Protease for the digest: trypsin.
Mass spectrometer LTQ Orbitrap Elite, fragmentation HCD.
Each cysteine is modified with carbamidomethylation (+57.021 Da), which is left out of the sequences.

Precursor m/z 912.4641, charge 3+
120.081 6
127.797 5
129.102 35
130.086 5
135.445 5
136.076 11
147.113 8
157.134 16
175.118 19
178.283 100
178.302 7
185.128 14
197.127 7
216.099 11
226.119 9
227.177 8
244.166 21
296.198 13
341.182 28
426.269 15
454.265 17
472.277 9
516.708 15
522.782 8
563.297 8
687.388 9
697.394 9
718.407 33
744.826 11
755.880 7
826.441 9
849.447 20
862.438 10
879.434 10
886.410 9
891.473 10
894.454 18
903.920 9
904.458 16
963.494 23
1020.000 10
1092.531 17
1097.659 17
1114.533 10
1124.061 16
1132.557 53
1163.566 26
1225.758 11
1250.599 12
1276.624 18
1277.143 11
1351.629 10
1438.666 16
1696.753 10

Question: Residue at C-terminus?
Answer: Arginine (R).

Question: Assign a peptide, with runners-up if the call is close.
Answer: LASSLPQTLKEESTSAENMSLETLR (confidence 0.99)

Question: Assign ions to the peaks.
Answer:
  1132.557 y20²⁺
  718.407 y6
  341.182 b4-H2O
  1163.566 y10
  963.494 y8
  244.166 a3
  849.447 y7
  175.118 y1
  454.265 b5-H2O
  1092.531 y9
  1438.666 y13
  157.134 a2
  1124.061 y20-NH3²⁺
  185.128 b2
  1250.599 y11
  1696.753 y15
  1020.000 y18²⁺
  1351.629 y12
  903.920 y16-H2O²⁺
  472.277 b5
  697.394 b7
  226.119 internal PQ

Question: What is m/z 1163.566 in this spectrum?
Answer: That peak, m/z 1163.566, is y10: the last 10 residues (AENMSLETLR), charge 1+.

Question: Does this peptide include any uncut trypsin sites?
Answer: The chain stayed uncut after K10, which makes 1.